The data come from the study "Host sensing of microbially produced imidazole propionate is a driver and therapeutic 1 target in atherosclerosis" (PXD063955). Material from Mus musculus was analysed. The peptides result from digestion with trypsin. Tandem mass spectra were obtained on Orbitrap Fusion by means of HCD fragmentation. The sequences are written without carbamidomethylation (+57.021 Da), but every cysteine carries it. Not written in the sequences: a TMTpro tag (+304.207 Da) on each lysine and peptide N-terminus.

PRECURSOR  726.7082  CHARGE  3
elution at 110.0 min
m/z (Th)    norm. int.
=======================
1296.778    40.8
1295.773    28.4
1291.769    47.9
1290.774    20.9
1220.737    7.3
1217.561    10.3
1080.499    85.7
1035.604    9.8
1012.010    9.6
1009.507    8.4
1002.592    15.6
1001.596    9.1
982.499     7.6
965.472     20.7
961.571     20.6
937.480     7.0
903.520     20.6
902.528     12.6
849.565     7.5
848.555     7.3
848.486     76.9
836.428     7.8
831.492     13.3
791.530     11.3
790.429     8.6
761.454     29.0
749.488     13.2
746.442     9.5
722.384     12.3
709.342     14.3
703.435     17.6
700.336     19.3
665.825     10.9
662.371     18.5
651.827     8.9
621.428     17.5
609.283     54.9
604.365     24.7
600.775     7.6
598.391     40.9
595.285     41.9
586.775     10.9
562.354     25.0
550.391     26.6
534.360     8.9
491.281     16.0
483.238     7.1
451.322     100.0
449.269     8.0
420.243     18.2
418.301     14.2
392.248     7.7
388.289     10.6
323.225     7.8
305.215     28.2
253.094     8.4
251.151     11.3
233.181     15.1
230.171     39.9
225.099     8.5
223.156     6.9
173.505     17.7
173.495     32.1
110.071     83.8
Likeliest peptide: SGLCNEDHLSYFK - 0.99
Elemental formula: C84[13C]14H150N20[15N]4O29S; Theoretical neutral mass: 2177.1072 Da; Mass error: -2.0 ppm; Intensity explained: 52%; Bonds covered: 12 of 12; Cleavage: one end was not made by the enzyme; Order not fixed by the main ion series: none
Ions assigned:
immonium H	110.071
int. HL-CO	223.156
int. DH-CO	225.099
int. HL	251.151
int. DH	253.094
whole tag	305.215
b1	392.248
b2	449.269
y1	451.322
a3	534.360
b3	562.354
y2	598.391
b8-NH3++	600.775
b8++	609.283
b9++	665.825
b10-H2O++	700.336
b10++	709.342
b4	722.384
y3	761.454
b5	836.428
y4	848.486
a6	937.480
y5	961.571
b6	965.472
b7	1080.499
b8	1217.561